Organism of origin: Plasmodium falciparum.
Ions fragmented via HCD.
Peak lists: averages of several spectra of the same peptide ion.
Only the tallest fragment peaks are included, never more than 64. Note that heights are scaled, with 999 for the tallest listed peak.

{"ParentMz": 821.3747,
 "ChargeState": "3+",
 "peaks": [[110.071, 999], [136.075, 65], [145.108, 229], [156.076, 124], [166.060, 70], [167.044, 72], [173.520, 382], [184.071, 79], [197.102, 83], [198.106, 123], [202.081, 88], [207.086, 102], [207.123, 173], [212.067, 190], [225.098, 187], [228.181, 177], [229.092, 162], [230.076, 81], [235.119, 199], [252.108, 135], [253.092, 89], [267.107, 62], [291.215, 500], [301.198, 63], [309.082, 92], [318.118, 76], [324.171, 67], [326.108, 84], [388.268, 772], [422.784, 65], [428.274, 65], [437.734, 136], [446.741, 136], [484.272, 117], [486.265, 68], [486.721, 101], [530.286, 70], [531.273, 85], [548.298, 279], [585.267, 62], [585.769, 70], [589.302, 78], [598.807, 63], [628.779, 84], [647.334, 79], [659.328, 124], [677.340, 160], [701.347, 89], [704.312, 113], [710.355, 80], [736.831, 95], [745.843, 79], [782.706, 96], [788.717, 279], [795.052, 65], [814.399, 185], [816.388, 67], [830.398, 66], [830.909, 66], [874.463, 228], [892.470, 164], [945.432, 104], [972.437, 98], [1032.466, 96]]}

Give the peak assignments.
{"H immonium": 110.07, "Y immonium": 136.08, "whole tag": 145.11, "internal-HS-CO": 197.10, "internal-HS-H2O": 207.09, "internal-PH-CO": 207.12, "internal-HS": 225.10, "internal-PH": 235.12, "internal-HE": 267.11, "y1": 291.22, "b4-H3PO4++": 324.17, "y2": 388.27, "b6-H3PO4++": 437.73, "b3-H3PO4": 484.27, "b7-H3PO4++": 486.27, "b6++": 486.72, "y3-H2O": 530.29, "y3-NH3": 531.27, "y3": 548.30, "y8++": 585.27, "y8++ 13C": 585.77, "y9++": 628.78, "b4-H3PO4": 647.33, "y4-H2O": 659.33, "y4": 677.34, "b11-H3PO4++": 710.36, "y11-H2O++": 736.83, "y11++": 745.84, "precursor-H3PO4+++": 788.72, "y5": 814.40, "b6-H3PO4": 874.46, "y6": 945.43, "b6": 972.44, "y7": 1032.47}

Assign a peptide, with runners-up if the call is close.
[iTRAQ4plex]-RNS[Phospho]YINPHSHSMHEC[Carbamidomethyl]PK[iTRAQ4plex], probability 99%

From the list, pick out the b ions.
b6.

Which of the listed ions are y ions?
y1, y2, y3, y4, y5, y6, y7, y8, y9 and y11.